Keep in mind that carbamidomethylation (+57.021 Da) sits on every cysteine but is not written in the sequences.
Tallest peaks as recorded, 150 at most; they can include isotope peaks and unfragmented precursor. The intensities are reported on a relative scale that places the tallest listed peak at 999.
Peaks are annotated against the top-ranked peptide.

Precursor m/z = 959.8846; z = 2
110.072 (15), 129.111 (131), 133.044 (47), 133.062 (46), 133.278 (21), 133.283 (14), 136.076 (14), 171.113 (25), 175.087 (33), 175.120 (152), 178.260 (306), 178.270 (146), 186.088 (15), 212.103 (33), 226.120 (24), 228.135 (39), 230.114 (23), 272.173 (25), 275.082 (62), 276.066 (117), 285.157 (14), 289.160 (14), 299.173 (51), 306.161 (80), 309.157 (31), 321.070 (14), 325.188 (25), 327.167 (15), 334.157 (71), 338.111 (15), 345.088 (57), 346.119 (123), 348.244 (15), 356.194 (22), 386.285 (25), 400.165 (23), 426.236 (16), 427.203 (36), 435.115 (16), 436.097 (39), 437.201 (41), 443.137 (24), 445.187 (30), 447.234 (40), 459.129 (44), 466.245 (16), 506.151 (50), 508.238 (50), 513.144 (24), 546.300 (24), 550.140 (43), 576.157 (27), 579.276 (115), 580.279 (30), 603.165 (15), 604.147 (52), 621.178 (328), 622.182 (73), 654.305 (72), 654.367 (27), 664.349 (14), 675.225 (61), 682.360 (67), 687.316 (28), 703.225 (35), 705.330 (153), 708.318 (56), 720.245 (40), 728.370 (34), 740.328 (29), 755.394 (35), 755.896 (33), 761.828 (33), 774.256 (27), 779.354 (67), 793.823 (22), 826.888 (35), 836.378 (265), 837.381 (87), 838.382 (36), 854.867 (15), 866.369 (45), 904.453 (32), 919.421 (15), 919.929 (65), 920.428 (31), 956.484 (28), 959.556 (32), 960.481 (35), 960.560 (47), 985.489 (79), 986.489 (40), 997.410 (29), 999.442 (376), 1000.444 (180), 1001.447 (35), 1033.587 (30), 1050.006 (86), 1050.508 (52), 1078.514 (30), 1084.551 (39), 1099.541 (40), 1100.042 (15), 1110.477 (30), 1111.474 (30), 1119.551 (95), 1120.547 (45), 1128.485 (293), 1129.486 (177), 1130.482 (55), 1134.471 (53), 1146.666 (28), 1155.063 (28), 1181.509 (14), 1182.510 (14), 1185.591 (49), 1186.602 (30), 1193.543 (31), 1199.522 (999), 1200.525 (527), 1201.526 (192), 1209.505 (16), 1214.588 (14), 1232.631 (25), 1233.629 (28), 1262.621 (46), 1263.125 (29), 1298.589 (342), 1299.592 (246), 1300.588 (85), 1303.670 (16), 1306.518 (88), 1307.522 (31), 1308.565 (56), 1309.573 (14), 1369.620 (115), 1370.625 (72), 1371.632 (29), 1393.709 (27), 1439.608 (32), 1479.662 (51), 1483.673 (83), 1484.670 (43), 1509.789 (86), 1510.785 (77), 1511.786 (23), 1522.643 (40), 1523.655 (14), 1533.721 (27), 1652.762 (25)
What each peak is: y(1) +R (175.12) | y(2) +M (306.16) | y(3) +M (437.20) | y(4) +A (508.24) | y(5) +A (579.28) | y(6) +E (708.32) | y(7) +A (779.35) | y(8) +G (836.38) | y(9) +Y (999.44) | y(10) +E (1128.49) | y(11) +A (1199.52) | y(12) +V (1298.59) | y(13) +A (1369.62) | y(14) +N (1483.67) | b(2) +DC (276.07) | b(3) +C (436.10) | b(4) +N (550.14) | b(5) +A (621.18) | b(6) +V (720.25) | y(10)-H2O (1110.48) | y(11)-H2O (1181.51) | b(5)-H2O (603.17) | b(5)-NH3 (604.15) | b(6)-NH3 (703.23) | b(7)-NH3 (774.26) | internal AV (171.11) | internal NA (186.09) | internal CN (275.08) | internal NAV (285.16) | internal CC (321.07) | internal CNA (346.12) | internal NAVA (356.19) | internal CCN (435.12) | internal CNAV (445.19) | internal CCNA (506.15) | Imm-C(cam) (133.04) | Imm-Y (136.08) | y(5) iso1 (580.28) | b(5) iso1 (622.18) | y(8) iso1 (837.38) | y(8) iso2 (838.38) | y(9) iso1 (1000.44) | y(9) iso2 (1001.45) | y(10)-H2O iso1 (1111.47) | y(10) iso1 (1129.49) | y(10) iso2 (1130.48) | y(11)-H2O iso1 (1182.51) | y(11) iso1 (1200.53) | y(11) iso2 (1201.53) | y(12) iso1 (1299.59) | y(12) iso2 (1300.59) | y(13) iso1 (1370.63) | y(13) iso2 (1371.63) | y(14) iso1 (1484.67)
Possible sequences:
* DCCNAVAEYGAEAAMMR (99%)
Theoretical neutral mass: 1917.7478 Da
Precursor error: +3.6 ppm
Share of listed intensity explained: 60%
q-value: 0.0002
Source protein: Hypothetical conserved protein (RHE_CH03743, Q2K3T8)
Order not fixed by the main ion series: D1-C2

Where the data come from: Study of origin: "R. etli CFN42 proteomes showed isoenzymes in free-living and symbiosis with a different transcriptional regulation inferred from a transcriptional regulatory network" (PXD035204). The sample originates from Rhizobium etli CFN 42. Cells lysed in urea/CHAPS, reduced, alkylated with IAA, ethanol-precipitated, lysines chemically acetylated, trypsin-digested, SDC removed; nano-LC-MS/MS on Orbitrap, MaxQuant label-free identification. Experimental condition: strain: CFN42; material: bacteroids from root nodules; setting: symbiosis with Phaseolus vulgaris; time: 18 days post-inoculation. Proteolytic enzyme: trypsin. Mass spectrometer LTQ, fragmentation HCD.